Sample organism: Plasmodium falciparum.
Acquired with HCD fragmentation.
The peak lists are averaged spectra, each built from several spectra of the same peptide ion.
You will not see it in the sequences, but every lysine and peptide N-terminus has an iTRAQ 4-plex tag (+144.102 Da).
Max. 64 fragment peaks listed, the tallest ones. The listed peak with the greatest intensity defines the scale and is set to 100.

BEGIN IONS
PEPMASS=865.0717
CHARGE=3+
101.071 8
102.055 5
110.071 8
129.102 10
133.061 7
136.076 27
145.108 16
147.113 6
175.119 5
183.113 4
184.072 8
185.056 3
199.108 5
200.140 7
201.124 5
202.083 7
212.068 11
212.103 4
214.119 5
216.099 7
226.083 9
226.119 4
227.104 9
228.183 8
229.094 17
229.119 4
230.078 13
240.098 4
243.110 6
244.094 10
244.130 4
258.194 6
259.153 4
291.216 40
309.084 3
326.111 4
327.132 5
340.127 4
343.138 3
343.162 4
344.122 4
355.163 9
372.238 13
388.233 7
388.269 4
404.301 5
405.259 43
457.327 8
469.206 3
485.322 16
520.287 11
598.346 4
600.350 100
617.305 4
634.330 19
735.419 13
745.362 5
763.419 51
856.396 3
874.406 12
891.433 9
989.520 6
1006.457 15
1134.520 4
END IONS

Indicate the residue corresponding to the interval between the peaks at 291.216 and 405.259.
For a gap of 114.043, the match is asparagine (N), with residue mass 114.043.

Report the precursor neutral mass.
Computed: 2592.193 Da. Method: (m/z − 1.00728) × 3.

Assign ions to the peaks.
y1 (291.216); y2 (405.259); y3 (520.287); y4 (634.330); y6 (891.433); y7 (1006.457); y8 (1134.520); b1 (258.194); b2 (372.238); b3 (485.322); b4 (600.350); b5 (763.419); y2-NH3 (388.233); y4-NH3 (617.305); y5-H2O (745.362); y6-NH3 (874.406); a3 (457.327); a5 (735.419); internal PE-CO (199.108); internal LD-CO (201.124); internal ND-CO (202.083); internal QD-CO (216.099); internal PE (227.104); internal NN (229.094); internal LD (229.119); internal ND (230.078); internal QN (243.110); internal QD (244.094); internal NNN (343.138); internal NLD (343.162); internal NDN (344.122); internal PEQ (355.163); internal PEQN (469.206); Imm-Q (101.071); Imm-E (102.055); Imm-Y (136.076); intact tag (145.108)

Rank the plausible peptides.
1. INLDYPEQNNNQDQENDNK [high, 99%]

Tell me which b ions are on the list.
b1, b2, b3, b4 and b5.

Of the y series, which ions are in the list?
y1, y2, y3, y4, y6, y7 and y8.